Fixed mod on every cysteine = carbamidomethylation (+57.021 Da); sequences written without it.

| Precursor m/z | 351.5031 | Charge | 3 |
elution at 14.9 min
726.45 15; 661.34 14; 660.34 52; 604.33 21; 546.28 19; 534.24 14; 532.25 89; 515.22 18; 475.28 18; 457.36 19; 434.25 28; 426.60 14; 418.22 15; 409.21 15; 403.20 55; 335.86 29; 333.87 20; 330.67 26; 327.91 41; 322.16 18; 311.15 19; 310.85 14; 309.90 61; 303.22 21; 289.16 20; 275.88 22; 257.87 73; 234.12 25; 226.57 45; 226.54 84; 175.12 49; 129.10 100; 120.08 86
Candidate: MNFKENNR
Certainty: near certain, 99%
Precursor mass error: +0.5 ppm
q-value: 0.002
Order not shown by the fragments: M1-F3
Peak identities: immonium F at 120.08 | y1 at 175.12 | y2 at 289.16 | y5-NH3++ at 322.16 | y5++ at 330.67 | y3 at 403.20 | y4-NH3 at 515.22 | y4 at 532.25 | y5 at 660.34

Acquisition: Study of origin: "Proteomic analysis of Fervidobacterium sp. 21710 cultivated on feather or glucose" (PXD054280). The digestion used trypsin. Which instrument? Orbitrap Exploris 480.